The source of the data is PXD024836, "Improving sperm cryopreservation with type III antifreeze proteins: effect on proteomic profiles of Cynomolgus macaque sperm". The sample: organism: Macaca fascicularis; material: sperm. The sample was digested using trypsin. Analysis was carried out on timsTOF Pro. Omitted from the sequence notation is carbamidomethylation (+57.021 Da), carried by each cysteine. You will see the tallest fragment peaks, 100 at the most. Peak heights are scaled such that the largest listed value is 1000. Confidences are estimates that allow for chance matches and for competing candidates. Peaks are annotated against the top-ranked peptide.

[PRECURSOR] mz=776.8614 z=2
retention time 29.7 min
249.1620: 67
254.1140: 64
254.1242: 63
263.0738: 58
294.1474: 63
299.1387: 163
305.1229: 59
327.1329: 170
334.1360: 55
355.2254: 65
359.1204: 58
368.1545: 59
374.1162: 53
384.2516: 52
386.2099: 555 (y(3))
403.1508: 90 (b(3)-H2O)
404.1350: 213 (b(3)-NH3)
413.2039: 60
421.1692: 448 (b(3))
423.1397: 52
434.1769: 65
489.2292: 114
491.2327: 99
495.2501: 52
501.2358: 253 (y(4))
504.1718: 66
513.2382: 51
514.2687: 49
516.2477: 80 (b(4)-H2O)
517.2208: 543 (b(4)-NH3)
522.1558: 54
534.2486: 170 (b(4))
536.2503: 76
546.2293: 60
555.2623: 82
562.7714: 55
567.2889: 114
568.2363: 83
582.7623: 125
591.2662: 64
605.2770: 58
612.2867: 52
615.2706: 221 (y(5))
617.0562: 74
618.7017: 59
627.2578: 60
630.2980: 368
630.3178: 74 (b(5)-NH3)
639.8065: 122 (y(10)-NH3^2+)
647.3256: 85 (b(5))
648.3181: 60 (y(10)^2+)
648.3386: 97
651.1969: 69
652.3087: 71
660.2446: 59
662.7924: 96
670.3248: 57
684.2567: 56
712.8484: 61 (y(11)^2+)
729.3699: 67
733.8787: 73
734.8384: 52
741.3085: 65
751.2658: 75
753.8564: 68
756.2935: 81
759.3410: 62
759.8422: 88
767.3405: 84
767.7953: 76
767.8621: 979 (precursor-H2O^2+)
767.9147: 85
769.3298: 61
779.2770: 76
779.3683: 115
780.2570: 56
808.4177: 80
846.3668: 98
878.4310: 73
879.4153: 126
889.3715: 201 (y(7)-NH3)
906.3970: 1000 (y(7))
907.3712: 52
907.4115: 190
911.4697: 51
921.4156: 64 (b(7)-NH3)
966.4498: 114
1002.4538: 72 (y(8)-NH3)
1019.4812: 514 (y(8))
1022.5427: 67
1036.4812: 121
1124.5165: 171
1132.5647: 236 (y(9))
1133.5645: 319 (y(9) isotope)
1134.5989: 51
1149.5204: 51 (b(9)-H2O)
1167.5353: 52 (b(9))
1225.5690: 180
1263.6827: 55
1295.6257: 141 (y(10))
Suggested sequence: QEYLLQYNDPNR - very high, 99%
Modified residues: none
Formula: C68H101N19O23
Bond coverage: 8 of 11
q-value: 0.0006